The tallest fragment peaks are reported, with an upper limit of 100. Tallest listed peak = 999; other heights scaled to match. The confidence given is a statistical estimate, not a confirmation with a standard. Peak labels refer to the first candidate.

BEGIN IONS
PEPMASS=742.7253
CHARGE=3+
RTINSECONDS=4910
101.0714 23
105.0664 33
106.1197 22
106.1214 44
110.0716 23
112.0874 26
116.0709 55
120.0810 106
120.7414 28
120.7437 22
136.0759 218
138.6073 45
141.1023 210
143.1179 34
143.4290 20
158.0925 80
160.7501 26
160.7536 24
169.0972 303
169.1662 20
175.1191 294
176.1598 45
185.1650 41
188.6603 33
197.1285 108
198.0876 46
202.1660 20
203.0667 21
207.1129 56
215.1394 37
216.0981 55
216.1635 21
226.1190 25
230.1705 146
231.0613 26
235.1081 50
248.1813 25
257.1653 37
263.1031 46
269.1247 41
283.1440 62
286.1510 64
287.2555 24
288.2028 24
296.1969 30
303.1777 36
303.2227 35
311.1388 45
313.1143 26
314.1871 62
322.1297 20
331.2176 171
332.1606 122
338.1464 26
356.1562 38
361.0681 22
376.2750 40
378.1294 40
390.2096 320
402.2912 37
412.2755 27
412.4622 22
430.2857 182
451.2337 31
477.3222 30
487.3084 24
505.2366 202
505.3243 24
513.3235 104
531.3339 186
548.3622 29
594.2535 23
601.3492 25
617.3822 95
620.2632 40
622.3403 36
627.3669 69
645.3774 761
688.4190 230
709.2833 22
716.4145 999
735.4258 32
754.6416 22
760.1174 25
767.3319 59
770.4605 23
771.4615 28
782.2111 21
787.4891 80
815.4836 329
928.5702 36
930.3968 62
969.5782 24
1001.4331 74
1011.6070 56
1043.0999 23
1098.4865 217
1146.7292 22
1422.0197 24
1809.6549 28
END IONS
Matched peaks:
101.0714: imm. Q
112.0874: imm. R-NH3
120.0810: imm. F
136.0759: imm. Y
141.1023: int(PA-CO)
158.0925: y1-NH3
169.0972: int(PA)
175.1191: y1
197.1285: int(VP)
198.0876: int(TN-H2O)
203.0667: int(DS)
207.1129: int(AY-CO)
215.1394: int(IT)
216.0981: int(TN)
230.1705: tag ion
231.0613: int(N(+0.98)D)
235.1081: int(AY)
263.1031: int(FN(+0.98))
283.1440: int(YF-CO)
286.1510: y2-NH3
303.1777: y2
303.2227: a1
311.1388: int(YF)
331.2176: b1
332.1606: int(PAY)
378.1294: int(FN(+0.98)D)
390.2096: y3
402.2912: a2
412.2755: b2-H2O
430.2857: b2
505.2366: y4
513.3235: b3-H2O
531.3339: b3
594.2535: int(PAYFN(+0.98))
617.3822: a4
620.2632: y5
627.3669: b4-H2O
645.3774: b4
688.4190: a5
709.2833: int(PAYFN(+0.98)D)
716.4145: b5
767.3319: y6
787.4891: a6
815.4836: b6
928.5702: b7
930.3968: y7
1001.4331: y8
1011.6070: b8-H2O
1098.4865: y9
Call: (+229.16)-TVTNAVITVPAYFN(+0.98)DSQR
Confidence: 99%
Alternative assignments: -
Mass error: +0.4 ppm; Explained intensity: 82%; Backbone bonds with an ion: 16 of 17; Taxon: Drosophila melanogaster; Measured neutral mass: 2225.154 Da

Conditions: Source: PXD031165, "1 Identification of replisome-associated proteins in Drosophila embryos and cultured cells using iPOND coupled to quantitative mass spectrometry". The specimen is from Drosophila melanogaster. Protease for the digest: trypsin. Fragmentation was carried out by HCD.